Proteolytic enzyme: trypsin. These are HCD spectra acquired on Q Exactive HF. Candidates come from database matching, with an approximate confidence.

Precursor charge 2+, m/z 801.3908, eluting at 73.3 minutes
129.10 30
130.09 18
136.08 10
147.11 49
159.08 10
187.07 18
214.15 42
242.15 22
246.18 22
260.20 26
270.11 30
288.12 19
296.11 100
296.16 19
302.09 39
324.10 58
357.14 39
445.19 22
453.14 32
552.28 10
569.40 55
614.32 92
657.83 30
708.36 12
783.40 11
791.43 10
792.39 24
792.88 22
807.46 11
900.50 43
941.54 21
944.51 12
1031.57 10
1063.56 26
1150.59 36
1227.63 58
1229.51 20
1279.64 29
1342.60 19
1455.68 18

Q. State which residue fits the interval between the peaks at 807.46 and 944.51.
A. The gap comes to 137.05. The residue that fits is histidine (H), residue mass 137.06.

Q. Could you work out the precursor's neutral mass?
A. Multiplying (m/z − 1.00728) by 2 gives a neutral mass of 1600.767 Da.

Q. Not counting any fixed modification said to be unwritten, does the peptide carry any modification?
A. Modifications to report: none.

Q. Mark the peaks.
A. 129.10 y1-H2O, 130.09 y1-NH3, 136.08 immonium Y, 147.11 y1, 159.08 a2, 187.07 b2, 260.20 y2, 270.11 b3-H2O, 288.12 b3, 357.14 b4-H2O, 614.32 y11++, 657.83 y12++, 708.36 y13++, 792.39 parent-H2O++, 792.88 parent-NH3++, 807.46 y7, 944.51 y8, 1227.63 y11, 1229.51 b12, 1342.60 b13, 1455.68 b14

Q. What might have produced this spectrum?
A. DATSPADHAAYELLK
Est. probability: 99%

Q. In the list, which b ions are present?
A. b2, b3, b12, b13 and b14.

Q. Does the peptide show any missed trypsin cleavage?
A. No site was missed.